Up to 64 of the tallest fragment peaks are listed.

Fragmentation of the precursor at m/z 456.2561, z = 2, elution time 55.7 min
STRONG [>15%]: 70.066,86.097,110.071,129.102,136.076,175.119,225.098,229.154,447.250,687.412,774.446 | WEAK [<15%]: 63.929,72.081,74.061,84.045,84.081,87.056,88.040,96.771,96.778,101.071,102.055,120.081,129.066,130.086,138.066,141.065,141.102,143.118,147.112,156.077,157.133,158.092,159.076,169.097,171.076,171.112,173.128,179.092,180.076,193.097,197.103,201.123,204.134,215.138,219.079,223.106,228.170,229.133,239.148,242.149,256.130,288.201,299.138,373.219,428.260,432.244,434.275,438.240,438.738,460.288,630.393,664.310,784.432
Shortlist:
- HSGGITAIR [very high, 99%]
Modifications: none; Calculated mass: 910.4985 Da; Bonds covered: 6 of 8; Neutral mass: 910.498 Da
Matched peaks: 74.061 -> immonium T, 86.097 -> immonium L/I, 110.071 -> immonium H, 143.118 -> internal GI-CO, 158.092 -> y1-NH3, 171.112 -> internal GI, 175.119 -> y1, 197.103 -> a2, 215.138 -> internal IT, 225.098 -> b2, 288.201 -> y2, 447.250 -> precursor-H2O(2+), 460.288 -> y4, 630.393 -> y6, 687.412 -> y7, 774.446 -> y8

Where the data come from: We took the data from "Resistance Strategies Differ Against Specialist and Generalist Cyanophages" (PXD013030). The sample: organism: Synechococcus; treatment: cyanophage infection. The sample was digested using trypsin. Instrument = Q Exactive; fragmentation = HCD.